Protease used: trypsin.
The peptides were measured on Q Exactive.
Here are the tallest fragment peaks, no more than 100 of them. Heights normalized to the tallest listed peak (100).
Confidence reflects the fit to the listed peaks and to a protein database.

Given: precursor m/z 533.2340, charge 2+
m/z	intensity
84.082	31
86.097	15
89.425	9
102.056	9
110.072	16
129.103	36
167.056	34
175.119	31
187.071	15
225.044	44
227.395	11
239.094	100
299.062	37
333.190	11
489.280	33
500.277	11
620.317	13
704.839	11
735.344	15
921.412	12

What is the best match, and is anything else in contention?
1) GSGEDMGVSAR (0.99)

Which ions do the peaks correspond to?
175.119 y1, 333.190 y3, 489.280 y5, 620.317 y6, 735.344 y7, 921.412 y9, 102.056 immonium E

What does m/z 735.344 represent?
The m/z 735.344 peak is y7, meaning the last 7 residues (DMGVSAR), charge 1+.

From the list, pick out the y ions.
y1, y3, y5, y6, y7 and y9.

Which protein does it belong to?
Branched-chain-amino-acid aminotransferase (ilvE, A1B595), residues 103 to 113.